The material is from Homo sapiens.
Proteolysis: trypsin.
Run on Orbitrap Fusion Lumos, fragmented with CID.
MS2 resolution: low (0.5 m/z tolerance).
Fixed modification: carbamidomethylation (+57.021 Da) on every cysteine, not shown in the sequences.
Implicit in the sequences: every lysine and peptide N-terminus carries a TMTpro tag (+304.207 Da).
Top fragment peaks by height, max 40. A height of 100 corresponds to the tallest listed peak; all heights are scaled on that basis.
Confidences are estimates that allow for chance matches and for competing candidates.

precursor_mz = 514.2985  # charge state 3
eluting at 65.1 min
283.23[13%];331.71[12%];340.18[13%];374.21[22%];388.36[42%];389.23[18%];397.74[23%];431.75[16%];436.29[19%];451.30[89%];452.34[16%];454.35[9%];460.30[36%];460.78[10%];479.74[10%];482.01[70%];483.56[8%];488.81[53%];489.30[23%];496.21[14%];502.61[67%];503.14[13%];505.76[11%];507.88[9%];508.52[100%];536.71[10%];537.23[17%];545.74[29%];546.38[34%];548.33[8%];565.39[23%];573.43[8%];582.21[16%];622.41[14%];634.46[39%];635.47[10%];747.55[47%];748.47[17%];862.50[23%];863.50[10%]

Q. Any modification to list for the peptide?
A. No modification to report.

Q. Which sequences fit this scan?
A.
* ESLLDGGNK (confidence 0.99)

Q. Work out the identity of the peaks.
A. y1 451.30 | y2 565.39 | y2²⁺ 283.23 | y3 622.41 | y4²⁺ 340.18 | y5²⁺ 397.74 | y6²⁺ 454.35 | b3 634.46 | b4 747.55 | b4²⁺ 374.21 | b5 862.50 | b5²⁺ 431.75 | b6²⁺ 460.30 | b7²⁺ 488.81 | y2-NH3 548.33 | b7-H2O²⁺ 479.74 | precursor-H2O³⁺ 508.52 | y1 M+1 452.34 | b3 M+1 635.47 | b4 M+1 748.47 | b5 M+1 863.50

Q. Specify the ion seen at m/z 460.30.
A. m/z: 460.30 | Ion: b6²⁺ | Description: the first 6 residues (ESLLDG), charge 2+

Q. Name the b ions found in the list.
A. b3, b4, b5, b6 and b7.

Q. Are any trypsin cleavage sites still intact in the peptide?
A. No site was missed.